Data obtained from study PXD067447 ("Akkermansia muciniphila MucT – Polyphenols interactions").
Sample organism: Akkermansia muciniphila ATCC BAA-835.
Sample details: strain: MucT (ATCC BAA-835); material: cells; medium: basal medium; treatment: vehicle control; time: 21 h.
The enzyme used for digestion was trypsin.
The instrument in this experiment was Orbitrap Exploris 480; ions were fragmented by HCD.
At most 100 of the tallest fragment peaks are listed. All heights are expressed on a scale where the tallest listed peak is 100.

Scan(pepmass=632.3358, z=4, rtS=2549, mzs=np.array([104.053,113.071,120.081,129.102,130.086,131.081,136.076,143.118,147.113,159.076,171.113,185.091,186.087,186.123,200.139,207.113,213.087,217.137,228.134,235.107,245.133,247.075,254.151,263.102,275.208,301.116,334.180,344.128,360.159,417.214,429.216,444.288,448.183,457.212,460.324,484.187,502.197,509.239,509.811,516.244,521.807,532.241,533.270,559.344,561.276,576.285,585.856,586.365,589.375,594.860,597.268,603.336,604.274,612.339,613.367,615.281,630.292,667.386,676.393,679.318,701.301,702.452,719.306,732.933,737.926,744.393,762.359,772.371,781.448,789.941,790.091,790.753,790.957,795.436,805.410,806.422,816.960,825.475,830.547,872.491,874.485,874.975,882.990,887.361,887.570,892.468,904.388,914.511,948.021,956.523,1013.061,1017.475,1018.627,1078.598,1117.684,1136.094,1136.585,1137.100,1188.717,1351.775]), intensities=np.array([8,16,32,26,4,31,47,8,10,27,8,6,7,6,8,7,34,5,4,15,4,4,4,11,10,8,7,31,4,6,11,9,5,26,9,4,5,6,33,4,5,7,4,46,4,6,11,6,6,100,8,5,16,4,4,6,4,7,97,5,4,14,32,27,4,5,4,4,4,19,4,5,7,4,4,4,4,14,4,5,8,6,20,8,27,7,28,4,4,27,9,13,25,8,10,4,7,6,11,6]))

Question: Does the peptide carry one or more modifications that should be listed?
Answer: None to report.

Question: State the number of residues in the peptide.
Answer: It contains 23 residues.

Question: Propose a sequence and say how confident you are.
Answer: GTPDMLFDANLYAVMGKLEGKKK (prob. 0.99)

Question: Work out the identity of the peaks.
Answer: 104.053: immonium M, 120.081: immonium F, 129.102: y1-H2O, 130.086: y1-NH3, 131.081: a2, 136.076: immonium Y, 143.118: internal AV-CO, 147.113: y1, 159.076: b2, 171.113: internal AV, 185.091: internal PD-CO, 186.087: internal AN, 186.123: internal GK, 207.113: internal YA-CO, 213.087: internal PD, 217.137: internal ML-CO, 228.134: a3, 235.107: internal YA, 245.133: internal ML, 247.075: internal DM, 263.102: internal FD, 275.208: y2, 301.116: internal DAN, 344.128: internal PDM, 360.159: internal DML, 444.288: y8++, 448.183: internal FDAN, 457.212: internal PDML, 460.324: y4, 484.187: b5-H2O, 502.197: b5, 509.811: y9++, 559.344: y10++, 585.856: y11-H2O++, 589.375: y5, 594.860: y11++, 597.268: b6-H2O, 615.281: b6, 667.386: y12-H2O++, 676.393: y12++, 702.452: y6, 719.306: internal PDMLFD, 732.933: y13++, 762.359: b7, 781.448: y14-NH3++, 790.091: y21+++, 816.960: y15-NH3++, 825.475: y15++, 830.547: y7, 874.485: y16-NH3++, 882.990: y16++, 887.570: y8, 948.021: y17-NH3++, 956.523: y17++, 1013.061: y18++, 1078.598: y19++, 1117.684: y10, 1136.094: y20++, 1188.717: y11, 1351.775: y12

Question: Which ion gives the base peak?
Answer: The peak at m/z 594.860 is y11++: the last 11 residues (AVMGKLEGKKK), charge 2+.

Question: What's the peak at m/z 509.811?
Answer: The ion y9++ accounts for m/z 509.811: the last 9 residues (MGKLEGKKK), charge 2+.

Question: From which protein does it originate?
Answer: Thioredoxin domain-containing protein (Amuc_1635, B2UM11), residues 344 to 366.